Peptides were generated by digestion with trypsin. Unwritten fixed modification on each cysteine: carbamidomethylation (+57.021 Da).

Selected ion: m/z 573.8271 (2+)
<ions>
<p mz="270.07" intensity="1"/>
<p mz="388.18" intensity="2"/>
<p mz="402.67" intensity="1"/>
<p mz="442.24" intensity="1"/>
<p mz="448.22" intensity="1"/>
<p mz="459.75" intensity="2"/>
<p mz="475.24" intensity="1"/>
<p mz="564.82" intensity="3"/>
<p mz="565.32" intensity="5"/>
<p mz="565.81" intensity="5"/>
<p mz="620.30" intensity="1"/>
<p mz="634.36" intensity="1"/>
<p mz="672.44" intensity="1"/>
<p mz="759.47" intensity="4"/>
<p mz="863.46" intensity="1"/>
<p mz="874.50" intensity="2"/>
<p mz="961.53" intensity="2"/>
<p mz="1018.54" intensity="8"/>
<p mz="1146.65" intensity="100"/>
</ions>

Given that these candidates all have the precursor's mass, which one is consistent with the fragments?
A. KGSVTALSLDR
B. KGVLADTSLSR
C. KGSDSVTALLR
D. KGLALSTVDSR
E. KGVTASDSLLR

(C)
Compare the matched b and y ions: 3 for A, 2 for B, 6 for C, 2 for D and 2 for E.

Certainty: 0.99
Annotation: p = 1146.65 | y10 = 1018.54 | p-NH3 2+ = 565.32 | y7 = 759.47 | p-H2O 2+ = 564.82 | b4 = 388.18 | y9 = 961.53 | y8 = 874.50 | y6 = 672.44